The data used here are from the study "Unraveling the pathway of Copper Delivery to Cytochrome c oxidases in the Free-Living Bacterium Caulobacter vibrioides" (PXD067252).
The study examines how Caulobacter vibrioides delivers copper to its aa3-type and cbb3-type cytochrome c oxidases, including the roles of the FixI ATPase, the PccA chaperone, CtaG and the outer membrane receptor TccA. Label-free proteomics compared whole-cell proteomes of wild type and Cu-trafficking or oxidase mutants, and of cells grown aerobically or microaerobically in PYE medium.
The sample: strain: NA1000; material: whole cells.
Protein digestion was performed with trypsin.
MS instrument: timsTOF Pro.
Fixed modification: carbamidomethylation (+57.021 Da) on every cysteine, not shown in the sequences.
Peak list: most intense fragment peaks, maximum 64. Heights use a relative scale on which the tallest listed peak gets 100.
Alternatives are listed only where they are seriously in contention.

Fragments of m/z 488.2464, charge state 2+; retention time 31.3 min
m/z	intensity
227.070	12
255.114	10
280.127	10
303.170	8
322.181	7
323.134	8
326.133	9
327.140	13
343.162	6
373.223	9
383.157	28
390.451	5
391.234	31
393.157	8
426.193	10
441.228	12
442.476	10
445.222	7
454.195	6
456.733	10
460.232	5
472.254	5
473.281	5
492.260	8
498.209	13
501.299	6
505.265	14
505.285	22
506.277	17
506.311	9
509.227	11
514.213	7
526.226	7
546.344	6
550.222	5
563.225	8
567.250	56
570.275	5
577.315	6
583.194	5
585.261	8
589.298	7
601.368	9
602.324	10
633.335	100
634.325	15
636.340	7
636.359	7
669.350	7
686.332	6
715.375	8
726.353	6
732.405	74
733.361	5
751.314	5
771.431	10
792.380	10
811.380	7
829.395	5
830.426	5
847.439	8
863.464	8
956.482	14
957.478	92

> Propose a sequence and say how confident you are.
QDVGANPFK [high, 99%]

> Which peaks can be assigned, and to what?
b2-NH3 = 227.070, b3-NH3 = 326.133, b3 = 343.162, y3-H2O = 373.223, b4-NH3 = 383.157, y3 = 391.234, b5-NH3 = 454.195, y4 = 505.285, b6-H2O = 567.250, b6 = 585.261, y6 = 633.335, y7-NH3 = 715.375, y7 = 732.405, b8-H2O = 811.380, b8 = 829.395, y8 = 847.439

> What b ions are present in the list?
b3, b6 and b8.

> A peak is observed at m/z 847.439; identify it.
m/z 847.439, ion y8, the last 8 residues (DVGANPFK), charge 1+.

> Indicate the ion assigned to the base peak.
That peak, m/z 633.335, is y6: the last 6 residues (GANPFK), charge 1+.